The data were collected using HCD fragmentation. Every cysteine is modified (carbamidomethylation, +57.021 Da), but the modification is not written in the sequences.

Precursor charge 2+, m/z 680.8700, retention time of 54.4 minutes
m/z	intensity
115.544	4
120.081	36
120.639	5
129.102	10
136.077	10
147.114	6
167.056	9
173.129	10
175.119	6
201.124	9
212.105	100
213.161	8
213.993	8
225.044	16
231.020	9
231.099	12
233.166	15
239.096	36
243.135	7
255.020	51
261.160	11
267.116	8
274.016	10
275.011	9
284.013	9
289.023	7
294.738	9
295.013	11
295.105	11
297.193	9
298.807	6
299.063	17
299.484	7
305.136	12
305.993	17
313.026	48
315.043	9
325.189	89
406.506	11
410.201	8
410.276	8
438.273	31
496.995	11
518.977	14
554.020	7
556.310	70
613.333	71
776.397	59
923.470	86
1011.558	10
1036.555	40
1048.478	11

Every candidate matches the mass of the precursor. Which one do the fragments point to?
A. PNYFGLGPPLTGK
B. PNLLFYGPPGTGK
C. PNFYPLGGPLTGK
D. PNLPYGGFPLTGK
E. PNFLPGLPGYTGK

B, sequence PNLLFYGPPGTGK.

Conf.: 99%
Labelled peaks:
120.081,Imm-F
129.102,y1-H2O
136.077,Imm-Y
147.114,y1
212.105,b2
233.166,int LF-CO
261.160,int LF
297.193,a3
325.189,b3
410.276,a4
438.273,b4
556.310,y6
613.333,y7
776.397,y8
923.470,y9
1036.555,y10